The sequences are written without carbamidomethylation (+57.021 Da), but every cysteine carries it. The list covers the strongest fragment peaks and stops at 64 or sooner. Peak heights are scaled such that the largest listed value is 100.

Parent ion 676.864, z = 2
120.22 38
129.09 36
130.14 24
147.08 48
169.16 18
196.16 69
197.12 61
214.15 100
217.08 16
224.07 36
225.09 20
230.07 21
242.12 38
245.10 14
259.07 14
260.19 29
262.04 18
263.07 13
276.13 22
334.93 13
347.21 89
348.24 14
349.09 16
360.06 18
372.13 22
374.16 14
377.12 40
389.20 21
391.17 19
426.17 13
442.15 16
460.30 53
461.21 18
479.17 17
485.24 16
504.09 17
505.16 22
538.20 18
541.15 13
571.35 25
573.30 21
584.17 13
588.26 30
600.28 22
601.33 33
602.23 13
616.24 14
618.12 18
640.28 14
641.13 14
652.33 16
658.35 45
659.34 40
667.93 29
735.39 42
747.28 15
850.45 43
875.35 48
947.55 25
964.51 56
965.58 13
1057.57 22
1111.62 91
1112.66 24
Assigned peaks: 214.15 a2 | 1111.62 y9 | 347.21 y3 | 964.51 y8 | 460.30 y4 | 147.08 y1 | 875.35 b7-H2O | 850.45 y7 | 735.39 y6 | 120.22 imm(F) | 242.12 b2 | 129.09 y1-H2O | 224.07 b2-H2O | 588.26 y5 | 667.93 p-H2O++ | 260.19 y2 | 571.35 y5-NH3 | 1112.66 y9 isotope | 600.28 b5-H2O | 372.13 b3-NH3 | 389.20 b3 | 461.21 y4 isotope | 485.24 b4-H2O | 747.28 b6-H2O | 965.58 y8 isotope
Candidate: QLFNDFQISLK (firm, 99%)
Explained intensity: 54%
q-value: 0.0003
Observed mass: 1351.713 Da
Order not shown by the fragments: Q1-L2

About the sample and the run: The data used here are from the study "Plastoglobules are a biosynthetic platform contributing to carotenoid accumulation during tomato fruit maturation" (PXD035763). The sample was obtained from Solanum lycopersicum. Recorded for this sample: strain: Micro-Tom; material: fruit plastoglobules. The digest was prepared with trypsin. Spectra from Orbitrap Exploris 480. Fragment m/z values are accurate only to about 0.5.